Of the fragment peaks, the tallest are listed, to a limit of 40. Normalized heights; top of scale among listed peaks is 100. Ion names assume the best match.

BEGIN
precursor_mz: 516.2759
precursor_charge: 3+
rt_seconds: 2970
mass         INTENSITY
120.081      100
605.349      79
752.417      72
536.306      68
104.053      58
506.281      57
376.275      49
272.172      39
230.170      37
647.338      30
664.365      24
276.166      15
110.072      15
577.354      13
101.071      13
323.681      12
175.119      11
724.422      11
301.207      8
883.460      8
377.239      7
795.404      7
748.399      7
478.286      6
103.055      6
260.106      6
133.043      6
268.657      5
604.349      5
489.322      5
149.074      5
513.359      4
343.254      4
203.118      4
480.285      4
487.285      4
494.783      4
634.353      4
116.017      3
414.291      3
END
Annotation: 376.275: y1 +K[+229.1629]; 536.306: y2 +C[+57.0215]; 268.657: y2^2; 664.365: y3 +Q; 795.404: y4 +M; 377.239: b1 +[+229.1629]-F; 506.281: b2 +E; 605.349: b3 +V; 752.417: b4 +F; 883.460: b5 +M; 647.338: y3-NH3; 478.286: a2; 577.354: a3; 724.422: a4; 260.106: int. MQ; 101.071: Q immonium; 104.053: M immonium; 120.081: F immonium; 133.043: C(cam) immonium; 230.170: intact tag
ID: [+229.1629]-FEVFMQC[+57.0215]K[+229.1629]
Conf.: firm
Not ruled out: none
Molecular formula: C65[13C]8H113N13[15N]2O17S2 | Mass error: -2.0 ppm | Explained intensity: 80% | Bonds covered: 7 of 7 | Measured neutral mass: 1545.806 Da | Termini: one end was not made by the enzyme

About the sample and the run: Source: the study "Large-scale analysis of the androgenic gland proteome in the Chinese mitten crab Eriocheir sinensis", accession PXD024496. The specimen is from Eriocheir sinensis. Recorded for this sample: material: androgenic gland. Enzyme: trypsin. The instrument in this experiment was Q Exactive HF; ions were fragmented by HCD.